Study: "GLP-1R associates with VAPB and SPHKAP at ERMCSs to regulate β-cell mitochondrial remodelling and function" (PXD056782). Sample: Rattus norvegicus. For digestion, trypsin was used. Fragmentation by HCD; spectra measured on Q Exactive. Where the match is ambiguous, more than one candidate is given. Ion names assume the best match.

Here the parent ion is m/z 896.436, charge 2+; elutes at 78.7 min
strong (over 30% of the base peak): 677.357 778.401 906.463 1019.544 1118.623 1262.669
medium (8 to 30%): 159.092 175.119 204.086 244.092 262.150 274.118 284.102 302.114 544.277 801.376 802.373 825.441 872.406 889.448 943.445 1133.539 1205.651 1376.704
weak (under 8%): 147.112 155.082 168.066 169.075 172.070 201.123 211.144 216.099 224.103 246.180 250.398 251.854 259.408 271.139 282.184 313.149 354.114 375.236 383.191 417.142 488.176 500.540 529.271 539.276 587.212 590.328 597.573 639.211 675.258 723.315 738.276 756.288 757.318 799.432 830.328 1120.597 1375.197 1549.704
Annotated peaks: {"175.119": "y1 +R", "262.150": "y2 +S", "375.236": "y3 +L", "590.328": "y5 +SQ", "677.357": "y6 +S", "778.401": "y7 +T", "906.463": "y8 +Q", "1019.544": "y9 +L", "1118.623": "y10 +V", "1205.651": "y11 +S", "1262.669": "y12 +G", "1376.704": "y13 +N", "302.114": "b2 +DW", "587.212": "b5 +NNG", "889.448": "y8-NH3", "284.102": "b2-H2O", "756.288": "b7-NH3", "274.118": "a2", "172.070": "NG internal", "201.123": "LS internal", "216.099": "SQ internal", "159.092": "immonium W"}
Top hit: DWNNGSVLQTSSQLSR
ID confidence: 0.99
Bonds covered: 13 of 15
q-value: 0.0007
From protein: GATA zinc finger domain containing 2A (Gatad2a, A0ABK0LDI1)
Residues: 517-532
Order not fixed by the main ion series: D1-W2, S12-Q13